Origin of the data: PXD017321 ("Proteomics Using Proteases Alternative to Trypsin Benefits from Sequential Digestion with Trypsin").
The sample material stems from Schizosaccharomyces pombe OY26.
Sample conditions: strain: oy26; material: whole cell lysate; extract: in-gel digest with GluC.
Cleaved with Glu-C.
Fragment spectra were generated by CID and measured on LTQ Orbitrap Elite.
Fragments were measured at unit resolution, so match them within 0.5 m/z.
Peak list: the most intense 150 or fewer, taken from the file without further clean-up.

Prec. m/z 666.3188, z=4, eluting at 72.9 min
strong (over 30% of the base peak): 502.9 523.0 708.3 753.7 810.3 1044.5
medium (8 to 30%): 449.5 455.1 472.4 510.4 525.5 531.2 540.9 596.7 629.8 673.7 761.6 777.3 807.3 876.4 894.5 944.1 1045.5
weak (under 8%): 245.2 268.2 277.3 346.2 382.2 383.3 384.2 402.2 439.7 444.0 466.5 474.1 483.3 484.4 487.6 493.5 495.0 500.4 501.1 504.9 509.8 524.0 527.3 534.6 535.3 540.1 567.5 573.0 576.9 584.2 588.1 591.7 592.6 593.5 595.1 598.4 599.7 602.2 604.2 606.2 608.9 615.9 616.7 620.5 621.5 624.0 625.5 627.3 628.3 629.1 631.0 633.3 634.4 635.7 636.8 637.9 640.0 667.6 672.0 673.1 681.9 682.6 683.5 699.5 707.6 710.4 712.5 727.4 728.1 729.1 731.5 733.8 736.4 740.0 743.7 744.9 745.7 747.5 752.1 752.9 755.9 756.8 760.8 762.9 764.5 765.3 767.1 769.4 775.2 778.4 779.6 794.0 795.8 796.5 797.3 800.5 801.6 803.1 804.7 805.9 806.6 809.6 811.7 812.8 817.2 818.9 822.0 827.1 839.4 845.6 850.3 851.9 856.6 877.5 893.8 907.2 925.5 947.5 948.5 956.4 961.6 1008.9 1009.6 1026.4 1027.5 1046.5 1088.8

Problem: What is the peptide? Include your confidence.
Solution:
* YIAKGQGHVNYNC[Carbamidomethyl]IPAVMYTHPE (confidence 99%)

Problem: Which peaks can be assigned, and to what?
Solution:
245.2,y2+
382.2,y3+
383.3,y3+ isotope
449.5,b12+++
483.3,y4+
484.4,y4+ isotope
502.9,b13+++
523.0,y9++
596.7,b16+++
629.8,b17+++
673.7,b12++
753.7,b13++
777.3,y6+
778.4,y6+ isotope
810.3,b14++
876.4,y7+
877.5,y7+ isotope
947.5,y8+
948.5,y8+ isotope
1044.5,y9+
1045.5,y9+ isotope

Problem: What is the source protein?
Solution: Dihydrolipoyl dehydrogenase, mitochondrial (dld1, O00087), residues 378 to 400.

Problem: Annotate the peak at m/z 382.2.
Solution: The ion observed at m/z 382.2 is y3+. It represents the last 3 residues (HPE), charge 1+.

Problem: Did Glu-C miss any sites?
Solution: None present.

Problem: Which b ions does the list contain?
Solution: b12, b13, b14, b16 and b17.